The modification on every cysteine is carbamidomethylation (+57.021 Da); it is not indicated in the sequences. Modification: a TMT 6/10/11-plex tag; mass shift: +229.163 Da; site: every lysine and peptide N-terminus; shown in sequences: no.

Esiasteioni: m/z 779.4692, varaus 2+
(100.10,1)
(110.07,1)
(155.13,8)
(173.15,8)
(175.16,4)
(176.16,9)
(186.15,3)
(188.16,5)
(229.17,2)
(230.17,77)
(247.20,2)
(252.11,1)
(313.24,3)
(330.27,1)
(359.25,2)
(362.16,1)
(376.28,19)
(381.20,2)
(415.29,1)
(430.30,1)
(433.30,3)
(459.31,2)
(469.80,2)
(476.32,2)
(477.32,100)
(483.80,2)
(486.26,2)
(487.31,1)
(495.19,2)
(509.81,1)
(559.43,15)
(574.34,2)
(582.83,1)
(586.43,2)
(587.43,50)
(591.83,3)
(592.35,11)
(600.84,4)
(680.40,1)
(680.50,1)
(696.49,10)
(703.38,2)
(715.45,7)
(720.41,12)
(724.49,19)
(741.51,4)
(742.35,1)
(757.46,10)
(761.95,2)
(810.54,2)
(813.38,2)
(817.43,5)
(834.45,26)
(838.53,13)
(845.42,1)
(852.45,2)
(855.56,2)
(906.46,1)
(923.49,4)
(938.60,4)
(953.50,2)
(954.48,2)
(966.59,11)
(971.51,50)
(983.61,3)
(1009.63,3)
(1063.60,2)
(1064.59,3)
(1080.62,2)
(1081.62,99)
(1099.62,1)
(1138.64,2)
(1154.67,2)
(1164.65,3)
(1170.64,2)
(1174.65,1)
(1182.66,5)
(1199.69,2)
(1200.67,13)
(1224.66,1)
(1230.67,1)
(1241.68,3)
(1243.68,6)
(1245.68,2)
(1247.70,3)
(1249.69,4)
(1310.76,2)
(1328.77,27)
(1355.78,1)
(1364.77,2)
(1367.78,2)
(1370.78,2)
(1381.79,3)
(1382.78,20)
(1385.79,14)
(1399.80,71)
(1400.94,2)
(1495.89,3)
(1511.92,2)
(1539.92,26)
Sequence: KHNQDTK (secure)
PTMs: only the fixed ones
Elemental formula: C59[13C]12H119N16[15N]3O19
Monoisotopic mass: 1556.9243 Da
Mass error: -0.3 ppm
Cleavages seen: 6 of 6
Observed mass: 1556.924 Da
Ions assigned: immonium H 110.07; cleaved tag 230.17; HN internal 252.11; y1-NH3 359.25; y1 376.28; y2-H2O 459.31; y2 477.32; b4(2+) 483.80; y6(2+) 486.26; HNQD internal 495.19; a1 559.43; y3-H2O 574.34; b6-H2O(2+) 582.83; b1 587.43; b6(2+) 591.83; y3 592.35; a2 696.49; y4-NH3 703.38; y4 720.41; b2 724.49; a3 810.54; y5-NH3 817.43; y5 834.45; b3 838.53; a4 938.60; y6-H2O 953.50; y6-NH3 954.48; b4 966.59; y6 971.51; b5-H2O 1063.60; b5-NH3 1064.59; b5 1081.62; a6 1154.67; b6-H2O 1164.65; b6 1182.66

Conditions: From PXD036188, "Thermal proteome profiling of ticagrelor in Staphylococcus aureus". The sample was prepared from Staphylococcus aureus. Experimental condition: tmt mix: ticagrelor doses and temperatures (2D thermal proteome profiling). Protease for the digest: trypsin. Source instrument: Q Exactive.